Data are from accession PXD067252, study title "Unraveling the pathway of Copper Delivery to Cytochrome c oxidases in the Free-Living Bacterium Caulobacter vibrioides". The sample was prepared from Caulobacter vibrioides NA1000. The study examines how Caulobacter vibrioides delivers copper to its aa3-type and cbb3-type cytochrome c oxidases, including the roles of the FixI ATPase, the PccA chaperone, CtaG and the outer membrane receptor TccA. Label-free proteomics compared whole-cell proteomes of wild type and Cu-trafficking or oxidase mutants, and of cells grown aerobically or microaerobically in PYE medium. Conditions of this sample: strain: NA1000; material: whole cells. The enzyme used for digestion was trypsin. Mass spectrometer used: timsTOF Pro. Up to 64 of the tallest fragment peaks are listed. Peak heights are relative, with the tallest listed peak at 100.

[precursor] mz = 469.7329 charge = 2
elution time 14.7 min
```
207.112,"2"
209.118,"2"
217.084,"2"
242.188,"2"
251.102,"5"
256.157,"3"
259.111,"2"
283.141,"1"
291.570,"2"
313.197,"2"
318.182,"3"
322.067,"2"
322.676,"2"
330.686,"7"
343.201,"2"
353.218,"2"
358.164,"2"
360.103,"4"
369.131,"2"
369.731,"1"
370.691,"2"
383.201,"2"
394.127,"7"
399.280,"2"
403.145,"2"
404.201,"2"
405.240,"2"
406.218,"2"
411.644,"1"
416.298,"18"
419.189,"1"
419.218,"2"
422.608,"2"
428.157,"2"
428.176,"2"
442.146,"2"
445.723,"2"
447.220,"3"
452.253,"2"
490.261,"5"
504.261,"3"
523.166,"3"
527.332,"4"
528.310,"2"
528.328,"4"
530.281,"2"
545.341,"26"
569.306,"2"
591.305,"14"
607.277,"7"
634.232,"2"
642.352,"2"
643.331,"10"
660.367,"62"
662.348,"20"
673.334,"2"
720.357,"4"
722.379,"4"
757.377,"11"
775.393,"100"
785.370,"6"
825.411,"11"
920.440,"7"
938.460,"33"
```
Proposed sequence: YDDELKR (confidence 99%)
Chemical formula: C40H63N11O15; Precursor mass error: +0.8 ppm; Bonds covered: 4 of 6; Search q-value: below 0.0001; Source protein: NADH-quinone oxidoreductase subunit C (nuoC, Q9A6X2); Residues: 157-163; Taxon: Caulobacter vibrioides
What each peak is:
242.188 → int(LK)
251.102 → a2
330.686 → y5(2+)
360.103 → int(DDE)
394.127 → b3
416.298 → y3
523.166 → b4
527.332 → y4-H2O
528.310 → y4-NH3
545.341 → y4
642.352 → y5-H2O
660.367 → y5
757.377 → y6-H2O
775.393 → y6
938.460 → parent